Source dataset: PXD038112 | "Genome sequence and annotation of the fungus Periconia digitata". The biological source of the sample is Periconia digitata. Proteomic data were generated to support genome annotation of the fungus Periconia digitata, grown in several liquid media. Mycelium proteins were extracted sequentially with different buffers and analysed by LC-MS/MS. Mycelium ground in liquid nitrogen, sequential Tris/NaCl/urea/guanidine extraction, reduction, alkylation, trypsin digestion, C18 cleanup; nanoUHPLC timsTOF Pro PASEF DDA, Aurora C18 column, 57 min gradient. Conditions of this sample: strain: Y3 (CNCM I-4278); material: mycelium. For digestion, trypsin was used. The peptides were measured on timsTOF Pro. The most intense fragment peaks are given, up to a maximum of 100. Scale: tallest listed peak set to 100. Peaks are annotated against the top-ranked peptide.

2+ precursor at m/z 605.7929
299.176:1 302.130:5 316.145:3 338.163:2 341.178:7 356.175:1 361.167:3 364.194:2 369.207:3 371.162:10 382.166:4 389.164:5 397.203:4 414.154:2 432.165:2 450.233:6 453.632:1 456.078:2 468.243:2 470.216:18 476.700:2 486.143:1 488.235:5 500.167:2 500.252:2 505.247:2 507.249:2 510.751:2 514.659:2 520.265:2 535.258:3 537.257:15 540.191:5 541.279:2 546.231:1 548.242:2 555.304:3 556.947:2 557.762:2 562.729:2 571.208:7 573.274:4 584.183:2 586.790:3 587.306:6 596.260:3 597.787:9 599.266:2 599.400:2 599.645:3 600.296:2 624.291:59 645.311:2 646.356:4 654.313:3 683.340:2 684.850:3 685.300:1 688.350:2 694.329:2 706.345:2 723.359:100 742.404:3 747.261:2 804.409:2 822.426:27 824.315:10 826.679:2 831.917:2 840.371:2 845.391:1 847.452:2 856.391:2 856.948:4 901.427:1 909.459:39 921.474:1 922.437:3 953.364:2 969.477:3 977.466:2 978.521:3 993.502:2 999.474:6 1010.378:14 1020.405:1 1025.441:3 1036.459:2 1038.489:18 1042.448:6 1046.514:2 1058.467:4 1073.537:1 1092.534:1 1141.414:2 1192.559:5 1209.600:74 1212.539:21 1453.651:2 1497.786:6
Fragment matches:
450.233 → y4
537.257 → y5 +S
624.291 → y6 +S
723.359 → y7 +V
822.426 → y8 +V
909.459 → y9 +S
1038.489 → y10 +E
302.130 → b3 +TAE
389.164 → b4 +S
488.235 → b5 +V
587.306 → b6 +V
1036.459 → b11
706.345 → y7-NH3
804.409 → y8-H2O
510.751 → y10-H2O++
1092.534 → y11-NH3
371.162 → b4-H2O
470.216 → b5-H2O
361.167 → a4
First choice: TAESVVSSSSTR
Confidence: 99%
Mods: none | Chemical formula: C47H83N15O22 | Monoisotopic mass: 1209.5837 Da | Error: -10.3 ppm | Bond coverage: 8 of 11 | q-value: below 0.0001 | Protein: Involucrin repeat protein (PDIGIT_LOCUS8167, A0A9W4XNM9) | Location: 36-47 | Species: Periconia digitata | Precursor neutral mass: 1209.571 Da | Residues whose order the peaks leave open: T1-A2, S9-T11